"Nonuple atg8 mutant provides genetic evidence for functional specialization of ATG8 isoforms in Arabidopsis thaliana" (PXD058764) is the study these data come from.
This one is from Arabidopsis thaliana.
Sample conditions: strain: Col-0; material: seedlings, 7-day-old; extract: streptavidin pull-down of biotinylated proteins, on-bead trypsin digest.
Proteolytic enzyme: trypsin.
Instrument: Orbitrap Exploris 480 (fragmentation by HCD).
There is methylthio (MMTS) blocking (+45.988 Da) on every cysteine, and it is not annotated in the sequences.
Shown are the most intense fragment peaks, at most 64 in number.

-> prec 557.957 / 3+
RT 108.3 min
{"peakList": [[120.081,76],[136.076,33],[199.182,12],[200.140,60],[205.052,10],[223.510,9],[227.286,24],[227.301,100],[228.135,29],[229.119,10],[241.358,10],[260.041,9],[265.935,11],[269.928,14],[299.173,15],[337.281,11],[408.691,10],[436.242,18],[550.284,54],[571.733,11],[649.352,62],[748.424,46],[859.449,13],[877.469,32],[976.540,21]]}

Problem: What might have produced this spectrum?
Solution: NLASYFVEVVNTTSK, 99%

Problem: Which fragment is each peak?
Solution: immonium F = 120.081, y6 = 649.352, a2 = 200.140, y5 = 550.284, y7 = 748.424, immonium Y = 136.076, y8 = 877.469, b2 = 228.135, y9 = 976.540, y4 = 436.242, b3 = 299.173, y8-H2O = 859.449, internal VE = 229.119

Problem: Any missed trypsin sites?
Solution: Zero.

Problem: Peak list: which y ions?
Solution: y4, y5, y6, y7, y8 and y9.

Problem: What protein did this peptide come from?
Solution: Mannosylglycoprotein endo-beta-mannosidase (EBM, Q75W54), residues 693 to 707 (not unique: other genes encoding it, 2).